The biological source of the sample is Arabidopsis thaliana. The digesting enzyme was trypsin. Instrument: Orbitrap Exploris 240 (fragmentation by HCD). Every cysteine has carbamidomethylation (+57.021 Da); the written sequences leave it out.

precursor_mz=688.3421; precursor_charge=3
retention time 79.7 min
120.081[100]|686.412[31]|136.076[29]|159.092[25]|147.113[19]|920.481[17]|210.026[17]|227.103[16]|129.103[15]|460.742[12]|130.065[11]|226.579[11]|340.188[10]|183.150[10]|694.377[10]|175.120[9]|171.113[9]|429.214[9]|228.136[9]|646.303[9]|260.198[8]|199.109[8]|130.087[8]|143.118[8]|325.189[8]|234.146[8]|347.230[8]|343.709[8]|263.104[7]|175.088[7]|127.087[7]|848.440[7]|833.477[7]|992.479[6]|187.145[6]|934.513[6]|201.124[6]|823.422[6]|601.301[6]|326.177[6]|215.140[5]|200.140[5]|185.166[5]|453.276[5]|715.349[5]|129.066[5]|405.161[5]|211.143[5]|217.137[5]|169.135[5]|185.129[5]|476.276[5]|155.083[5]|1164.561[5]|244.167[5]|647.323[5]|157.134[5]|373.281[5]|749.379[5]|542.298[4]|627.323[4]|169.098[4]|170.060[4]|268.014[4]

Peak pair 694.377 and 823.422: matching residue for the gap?
Taking the difference yields 129.045, in agreement with glutamate (E), residue mass 129.043.

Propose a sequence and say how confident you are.
#1 GAFDPLNLAEDPEAFSELK: 99%

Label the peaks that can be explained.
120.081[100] imm(F)|686.412[31] ?|136.076[29] ?|159.092[25] ?|147.113[19] y1|920.481[17] y8|210.026[17] ?|227.103[16] ?|129.103[15] y1-H2O|460.742[12] y8++|130.065[11] ?|226.579[11] ?|340.188[10] ?|183.150[10] ?|694.377[10] y6|175.120[9] ?|171.113[9] ?|429.214[9] ?|228.136[9] ?|646.303[9] ?|260.198[8] y2|199.109[8] ?|130.087[8] y1-NH3|143.118[8] ?|325.189[8] int. PLN|234.146[8] ?|347.230[8] ?|343.709[8] ?|263.104[7] ?|175.088[7] ?|127.087[7] ?|848.440[7] ?|833.477[7] ?|992.479[6] ?|187.145[6] ?|934.513[6] ?|201.124[6] ?|823.422[6] y7|601.301[6] b6|326.177[6] ?|215.140[5] ?|200.140[5] ?|185.166[5] ?|453.276[5] ?|715.349[5] b7|129.066[5] b2|405.161[5] ?|211.143[5] ?|217.137[5] ?|169.135[5] ?|185.129[5] ?|476.276[5] y4|155.083[5] ?|1164.561[5] y10|244.167[5] ?|647.323[5] ?|157.134[5] ?|373.281[5] ?|749.379[5] ?|542.298[4] ?|627.323[4] ?|169.098[4] ?|170.060[4] ?|268.014[4] ?

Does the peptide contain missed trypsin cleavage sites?
The peptide contains none.

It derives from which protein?
Chlorophyll a-b binding protein 2.4, chloroplastic (LHCB2.4, Q9XF87), residues 193 to 211; number of other genes with the same peptide: 8.